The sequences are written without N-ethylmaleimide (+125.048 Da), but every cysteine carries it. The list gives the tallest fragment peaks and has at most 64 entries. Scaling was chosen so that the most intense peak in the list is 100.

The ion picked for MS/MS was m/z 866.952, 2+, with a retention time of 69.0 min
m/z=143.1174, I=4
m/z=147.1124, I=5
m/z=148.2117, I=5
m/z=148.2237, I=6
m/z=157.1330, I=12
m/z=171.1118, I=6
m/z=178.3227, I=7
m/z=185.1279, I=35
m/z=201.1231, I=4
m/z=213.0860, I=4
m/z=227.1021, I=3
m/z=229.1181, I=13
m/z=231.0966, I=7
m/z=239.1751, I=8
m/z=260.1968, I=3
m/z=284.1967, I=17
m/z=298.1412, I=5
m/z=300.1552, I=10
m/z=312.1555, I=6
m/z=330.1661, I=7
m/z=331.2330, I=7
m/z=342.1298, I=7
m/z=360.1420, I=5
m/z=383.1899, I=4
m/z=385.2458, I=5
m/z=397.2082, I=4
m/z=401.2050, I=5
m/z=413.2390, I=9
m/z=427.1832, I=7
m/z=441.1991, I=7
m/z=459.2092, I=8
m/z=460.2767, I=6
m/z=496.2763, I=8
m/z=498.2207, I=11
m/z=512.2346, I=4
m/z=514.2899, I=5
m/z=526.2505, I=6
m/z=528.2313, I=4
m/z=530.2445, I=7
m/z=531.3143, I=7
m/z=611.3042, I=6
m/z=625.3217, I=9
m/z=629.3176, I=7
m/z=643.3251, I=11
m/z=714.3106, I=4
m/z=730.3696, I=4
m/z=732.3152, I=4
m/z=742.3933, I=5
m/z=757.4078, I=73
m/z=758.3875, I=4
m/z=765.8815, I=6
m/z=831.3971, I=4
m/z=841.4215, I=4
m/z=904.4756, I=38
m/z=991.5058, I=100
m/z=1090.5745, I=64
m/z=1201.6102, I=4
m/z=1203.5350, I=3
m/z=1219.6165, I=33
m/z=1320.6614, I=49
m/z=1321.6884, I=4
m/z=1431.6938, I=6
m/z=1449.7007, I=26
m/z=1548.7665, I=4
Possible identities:
  IAVETEVSFPEAEAIK (0.99)
Formula: C78H125N17O27
Calculated monoisotopic mass: 1731.8931 Da
Bonds covered: 13 of 15
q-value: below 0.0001
Order taken from the database: I1-A2, P10-E11
Labelled peaks:
* 147.11 = y1
* 260.20 = y2
* 331.23 = y3
* 460.28 = y4
* 531.31 = y5
* 757.41 = y7
* 904.48 = y8
* 991.51 = y9
* 1090.57 = y10
* 1219.62 = y11
* 1320.66 = y12
* 1449.70 = y13
* 1548.77 = y14
* 185.13 = b2
* 284.20 = b3
* 413.24 = b4
* 514.29 = b5
* 643.33 = b6
* 742.39 = b7
* 1201.61 = y11-H2O
* 1431.69 = y13-H2O
* 765.88 = y14-H2O++
* 496.28 = b5-H2O
* 625.32 = b6-H2O
* 157.13 = a2
* 385.25 = a4
* 143.12 = internal AV-CO
* 171.11 = internal AV
* 201.12 = internal VE-CO
* 213.09 = internal ET-H2O
* 227.10 = internal PE
* 229.12 = internal VE
* 231.10 = internal ET
* 298.14 = internal PEA
* 300.16 = internal AVE
* 312.16 = internal VET-H2O
* 330.17 = internal VET
* 342.13 = internal ETE-H2O
* 360.14 = internal ETE
* 401.21 = internal AVET
* 427.18 = internal PEAE
* 459.21 = internal VETE
* 498.22 = internal PEAEA
* 611.30 = internal PEAEAI

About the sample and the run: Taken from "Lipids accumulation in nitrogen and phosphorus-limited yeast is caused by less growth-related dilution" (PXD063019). Species listed for the study: Yarrowia lipolytica and Rhodotorula toruloides. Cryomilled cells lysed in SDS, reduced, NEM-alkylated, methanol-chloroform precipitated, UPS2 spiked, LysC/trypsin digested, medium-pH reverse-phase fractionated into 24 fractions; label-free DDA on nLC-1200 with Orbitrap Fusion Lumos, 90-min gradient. Sample details: strain: IFO0880; material: cells; method: label-free data-dependent acquisition, Orbitrap Fusion Lumos. The peptides result from digestion with trypsin. Fragmentation technique: HCD.